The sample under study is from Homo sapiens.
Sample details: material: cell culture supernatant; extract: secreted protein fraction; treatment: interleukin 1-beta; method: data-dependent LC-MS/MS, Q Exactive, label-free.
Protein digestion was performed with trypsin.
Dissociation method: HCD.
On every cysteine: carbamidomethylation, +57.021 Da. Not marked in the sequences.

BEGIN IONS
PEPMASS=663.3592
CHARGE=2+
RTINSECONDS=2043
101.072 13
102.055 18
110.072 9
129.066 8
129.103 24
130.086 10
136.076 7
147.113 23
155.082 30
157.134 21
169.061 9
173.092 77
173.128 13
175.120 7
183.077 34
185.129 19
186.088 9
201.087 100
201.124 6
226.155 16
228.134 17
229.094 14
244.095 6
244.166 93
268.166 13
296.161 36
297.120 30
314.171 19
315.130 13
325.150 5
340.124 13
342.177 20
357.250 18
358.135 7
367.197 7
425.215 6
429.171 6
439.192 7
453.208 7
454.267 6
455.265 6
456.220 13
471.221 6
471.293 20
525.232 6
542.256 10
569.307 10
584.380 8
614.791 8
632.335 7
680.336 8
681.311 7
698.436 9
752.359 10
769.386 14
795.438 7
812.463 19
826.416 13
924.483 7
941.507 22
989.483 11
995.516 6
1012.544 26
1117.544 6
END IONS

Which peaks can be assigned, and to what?
147.113 is y1, 244.166 is y2, 357.250 is y3, 471.293 is y4, 584.380 is y5, 812.463 is y7, 941.507 is y8, 1012.544 is y9, 201.087 is b2, 314.171 is b3, 129.103 is y1-H2O, 130.086 is y1-NH3, 226.155 is y2-H2O, 454.267 is y4-NH3, 795.438 is y7-NH3, 924.483 is y8-NH3, 995.516 is y9-NH3, 183.077 is b2-H2O, 296.161 is b3-H2O, 367.197 is b4-H2O, 102.055 is a1, 173.092 is a2, 157.134 is int(AL-CO), 185.129 is int(AL), 228.134 is int(NL), 229.094 is int(NN), 244.095 is int(EN), 297.120 is int(AEN-H2O), 315.130 is int(AEN), 340.124 is int(ENN-H2O), 342.177 is int(NNL), 358.135 is int(ENN), 429.171 is int(AENN), 455.265 is int(NLNL), 456.220 is int(NNLN), 471.221 is int(ENNL)

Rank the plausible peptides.
EALAENNLNLPK (prob. 99%)

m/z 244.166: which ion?
Ion y2 is the peak at m/z 244.166: the last 2 residues (PK), charge 1+.

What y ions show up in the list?
y1, y2, y3, y4, y5, y7, y8 and y9.